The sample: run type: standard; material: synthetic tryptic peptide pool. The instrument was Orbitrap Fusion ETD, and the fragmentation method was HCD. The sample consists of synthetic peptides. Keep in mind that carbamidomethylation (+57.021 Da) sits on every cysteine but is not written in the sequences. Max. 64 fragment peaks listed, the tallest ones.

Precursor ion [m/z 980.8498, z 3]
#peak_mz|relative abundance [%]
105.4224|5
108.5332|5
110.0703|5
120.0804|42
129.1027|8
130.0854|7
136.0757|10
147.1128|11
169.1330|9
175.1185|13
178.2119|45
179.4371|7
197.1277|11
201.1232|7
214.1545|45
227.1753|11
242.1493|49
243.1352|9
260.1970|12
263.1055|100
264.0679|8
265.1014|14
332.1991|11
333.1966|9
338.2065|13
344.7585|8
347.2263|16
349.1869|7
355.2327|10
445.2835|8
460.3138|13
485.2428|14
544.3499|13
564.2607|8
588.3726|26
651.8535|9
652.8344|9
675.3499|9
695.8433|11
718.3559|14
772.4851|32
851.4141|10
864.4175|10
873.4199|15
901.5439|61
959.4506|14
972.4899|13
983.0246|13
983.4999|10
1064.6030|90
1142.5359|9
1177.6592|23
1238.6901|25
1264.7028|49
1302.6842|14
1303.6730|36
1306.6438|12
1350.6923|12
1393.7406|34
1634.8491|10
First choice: QILM(ox)EEKSPSFQLESLYEAIQLSLK
Match confidence: secure, 99%
Alternatives: none
Modifications: oxidation on M4; Calculated monoisotopic mass: 2939.5202 Da; Explained intensity: 57%; Precursor neutral mass: 2939.528 Da
Peaks accounted for: y(1) = 147.1128; y(2) = 260.1970; y(3) = 347.2263; y(4) = 460.3138; y(5) = 588.3726; y(7) = 772.4851; y(8) = 901.5439; y(9) = 1064.6030; y(10) = 1177.6592; y(11) = 1264.7028; y(12) = 1393.7406; y(14) = 1634.8491; y(17)++ = 983.4999; b(2) = 242.1493; b(3) = 355.2327; b(11) = 1306.6438; y(1)-H2O = 129.1027; y(1)-NH3 = 130.0854; b(3)-NH3 = 338.2065; b(4)-NH3 = 485.2428; b(10)-NH3 = 1142.5359; b(15)-H2O++ = 873.4199; a(2) = 214.1545; int(SL) = 201.1232; int(IL) = 227.1753; int(LE) = 243.1352; Imm-F = 120.0804; Imm-Y = 136.0757